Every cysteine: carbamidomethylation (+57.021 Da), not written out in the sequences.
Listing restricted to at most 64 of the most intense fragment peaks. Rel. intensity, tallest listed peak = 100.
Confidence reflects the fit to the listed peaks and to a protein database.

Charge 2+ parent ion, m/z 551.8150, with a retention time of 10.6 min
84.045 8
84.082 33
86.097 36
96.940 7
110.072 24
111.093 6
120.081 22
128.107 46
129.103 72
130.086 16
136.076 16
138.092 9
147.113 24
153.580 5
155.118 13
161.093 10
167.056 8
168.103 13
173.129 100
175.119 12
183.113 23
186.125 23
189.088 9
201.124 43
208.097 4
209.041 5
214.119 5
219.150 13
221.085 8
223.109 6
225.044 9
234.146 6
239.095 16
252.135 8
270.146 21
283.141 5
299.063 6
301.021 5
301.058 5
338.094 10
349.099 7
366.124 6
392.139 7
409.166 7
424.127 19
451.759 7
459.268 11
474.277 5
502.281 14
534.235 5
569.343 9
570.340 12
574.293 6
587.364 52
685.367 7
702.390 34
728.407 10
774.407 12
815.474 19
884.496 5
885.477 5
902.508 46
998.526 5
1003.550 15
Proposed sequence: VTSLDIRGNK - 99%
Modifications: none
Chemical formula: C46H83N15O16
Explained intensity: 59%
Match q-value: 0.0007
Taxon: Nitrospira moscoviensis
Observed mass: 1101.615 Da
Peak identities:
147.11	y1
474.28	y4
587.36	y5
702.39	y6
815.47	y7
902.51	y8
451.76	y8++
1003.55	y9
502.28	y9++
201.12	b2
129.10	y1-H2O
130.09	y1-NH3
570.34	y5-NH3
685.37	y6-NH3
884.50	y8-H2O
885.48	y8-NH3
183.11	b2-H2O
270.15	b3-H2O
173.13	a2
161.09	internal TS-CO
189.09	internal TS
84.08	imm. K-NH3
86.10	imm. L/I

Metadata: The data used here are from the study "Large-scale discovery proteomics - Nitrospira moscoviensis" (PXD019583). Sample species: Nitrospira moscoviensis. Experimental condition: strain: M-1; genome: NZ_CP011801.1; material: cells; medium: NOB mineral salts medium with nitrite; setting: membrane bioreactor, steady state; extract: membrane protein fraction (DDM solubilised). Proteins were proteolysed with trypsin. Data were collected on Q Exactive.